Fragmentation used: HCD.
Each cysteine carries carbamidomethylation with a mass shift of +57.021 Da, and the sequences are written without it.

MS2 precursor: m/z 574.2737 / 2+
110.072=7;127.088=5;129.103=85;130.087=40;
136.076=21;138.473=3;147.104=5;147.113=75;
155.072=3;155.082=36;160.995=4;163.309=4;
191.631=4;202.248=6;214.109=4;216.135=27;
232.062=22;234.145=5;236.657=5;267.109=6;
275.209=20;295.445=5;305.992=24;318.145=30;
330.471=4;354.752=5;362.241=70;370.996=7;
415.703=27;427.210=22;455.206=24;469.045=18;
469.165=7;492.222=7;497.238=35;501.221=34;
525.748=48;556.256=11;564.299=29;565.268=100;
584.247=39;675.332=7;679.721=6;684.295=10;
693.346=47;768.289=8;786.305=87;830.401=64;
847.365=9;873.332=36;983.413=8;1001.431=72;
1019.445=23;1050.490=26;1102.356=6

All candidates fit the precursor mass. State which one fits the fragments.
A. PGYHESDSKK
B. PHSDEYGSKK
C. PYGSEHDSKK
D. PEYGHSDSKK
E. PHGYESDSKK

Candidate A: PGYHESDSKK. b and y ions matched: 18 for A, 9 for B, 12 for C, 11 for D and 13 for E.

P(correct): 0.99
Peak identities: 110.072 is H immonium | 127.088 is a2 | 129.103 is y1-H2O | 130.087 is y1-NH3 | 136.076 is Y immonium | 147.113 is y1 | 155.082 is b2 | 216.135 is internal-SK | 267.109 is internal-HE | 275.209 is y2 | 318.145 is b3 | 362.241 is y3 | 415.703 is y7²⁺ | 427.210 is a4 | 455.206 is b4 | 469.165 is internal-HESD | 492.222 is b9-H2O²⁺ | 497.238 is y8²⁺ | 501.221 is b9²⁺ | 525.748 is y9²⁺ | 556.256 is a5 | 564.299 is y5 | 565.268 is precursor-H2O²⁺ | 584.247 is b5 | 675.332 is y6-H2O | 693.346 is y6 | 768.289 is b7-H2O | 786.305 is b7 | 830.401 is y7 | 873.332 is b8 | 983.413 is b9-H2O | 1001.431 is b9 | 1050.490 is y9